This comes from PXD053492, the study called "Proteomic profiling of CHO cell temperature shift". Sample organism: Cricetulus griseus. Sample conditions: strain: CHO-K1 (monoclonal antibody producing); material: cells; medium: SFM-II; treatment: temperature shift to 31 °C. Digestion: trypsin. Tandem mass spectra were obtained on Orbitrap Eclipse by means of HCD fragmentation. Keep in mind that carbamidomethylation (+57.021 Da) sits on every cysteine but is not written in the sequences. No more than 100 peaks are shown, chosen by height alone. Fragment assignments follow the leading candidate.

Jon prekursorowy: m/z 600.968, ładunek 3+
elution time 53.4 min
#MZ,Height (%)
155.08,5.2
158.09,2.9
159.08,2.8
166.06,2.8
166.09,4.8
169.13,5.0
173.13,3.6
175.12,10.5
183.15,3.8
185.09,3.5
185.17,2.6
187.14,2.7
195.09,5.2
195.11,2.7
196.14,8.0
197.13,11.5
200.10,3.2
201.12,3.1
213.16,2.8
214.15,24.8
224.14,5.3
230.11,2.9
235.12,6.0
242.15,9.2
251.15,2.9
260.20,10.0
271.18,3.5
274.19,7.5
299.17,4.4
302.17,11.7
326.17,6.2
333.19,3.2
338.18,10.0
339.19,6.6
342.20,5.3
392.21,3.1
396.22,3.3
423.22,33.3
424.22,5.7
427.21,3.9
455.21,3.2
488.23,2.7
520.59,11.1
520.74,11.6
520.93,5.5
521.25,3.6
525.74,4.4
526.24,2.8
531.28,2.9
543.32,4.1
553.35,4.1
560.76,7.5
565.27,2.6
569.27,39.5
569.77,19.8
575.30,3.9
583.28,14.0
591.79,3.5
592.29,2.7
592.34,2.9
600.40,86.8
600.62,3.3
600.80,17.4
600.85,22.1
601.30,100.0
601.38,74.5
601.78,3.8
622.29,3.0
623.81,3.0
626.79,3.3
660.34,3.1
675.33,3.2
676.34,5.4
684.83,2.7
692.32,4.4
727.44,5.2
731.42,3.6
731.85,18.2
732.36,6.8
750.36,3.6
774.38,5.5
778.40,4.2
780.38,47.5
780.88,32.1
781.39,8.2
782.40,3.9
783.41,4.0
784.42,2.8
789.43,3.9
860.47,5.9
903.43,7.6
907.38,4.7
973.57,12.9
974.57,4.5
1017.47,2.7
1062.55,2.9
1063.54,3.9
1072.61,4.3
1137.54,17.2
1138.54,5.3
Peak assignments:
- 158.09: y(1)-NH3+
- 175.12: y(1)+
- 214.15: a(2)+
- 224.14: b(2)-H2O+
- 242.15: b(2)+
- 271.18: y(2)-NH3+
- 326.17: PLD internal
- 423.22: PPLD internal
- 424.22: PPLD internal iso1
- 488.23: y(14)+++
- 520.59: y(15)+++
- 520.74: y(10)++
- 560.76: y(11)-NH3++
- 569.27: y(11)++
- 569.77: y(11)++ iso1
- 626.79: y(12)++
- 660.34: y(7)+
- 731.85: y(14)++
- 732.36: y(14)++ iso1
- 774.38: y(8)+
- 780.38: y(15)++
- 780.88: y(15)++ iso1
- 903.43: y(9)+
- 1137.54: y(11)+
- 1138.54: y(11)+ iso1
Putative peptide: QIPPLDPHENGNSGGIR (confident)
Modifications: none
Elemental formula: C76H121N25O26
Explained intensity: 35%
Backbone bonds with an ion: 9 of 16
Neutral mass: 1799.882 Da